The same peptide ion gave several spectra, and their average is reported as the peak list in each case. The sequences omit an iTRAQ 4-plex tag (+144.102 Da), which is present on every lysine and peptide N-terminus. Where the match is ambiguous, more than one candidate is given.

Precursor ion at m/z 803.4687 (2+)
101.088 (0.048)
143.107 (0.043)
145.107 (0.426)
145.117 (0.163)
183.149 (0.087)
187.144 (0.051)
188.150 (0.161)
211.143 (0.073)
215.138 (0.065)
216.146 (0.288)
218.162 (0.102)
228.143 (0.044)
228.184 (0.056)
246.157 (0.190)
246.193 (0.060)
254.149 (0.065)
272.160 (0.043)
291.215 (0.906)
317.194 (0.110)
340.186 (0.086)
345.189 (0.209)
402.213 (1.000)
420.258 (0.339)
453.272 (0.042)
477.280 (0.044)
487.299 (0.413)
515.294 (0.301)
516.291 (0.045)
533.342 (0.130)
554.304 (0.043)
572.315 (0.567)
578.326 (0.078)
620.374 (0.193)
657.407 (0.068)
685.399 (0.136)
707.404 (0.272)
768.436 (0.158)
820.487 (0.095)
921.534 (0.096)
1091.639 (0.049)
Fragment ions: 291.215: y1, 420.258: y2, 533.342: y3, 620.374: y4, 707.404: y5, 820.487: y6, 921.534: y7, 1091.639: y9, 216.146: b1, 345.189: b2, 402.213: b3, 515.294: b4, 572.315: b5, 685.399: b6, 554.304: b5-H2O, 768.436: b7-H2O, 188.150: a1, 317.194: a2, 487.299: a4, 657.407: a6, 187.144: LT-CO internal, 215.138: LT internal, 254.149: GLT-H2O internal, 272.160: GLT internal, 145.107: whole tag, 516.291: b4 isotope
Shortlist:
1. AEGLGLTLSSLEK, firm
Elemental formula: C65[13C]6H124N16[15N]2O23
Order taken from the database: none

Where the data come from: Sample origin: Arabidopsis thaliana. The fragments were produced by HCD.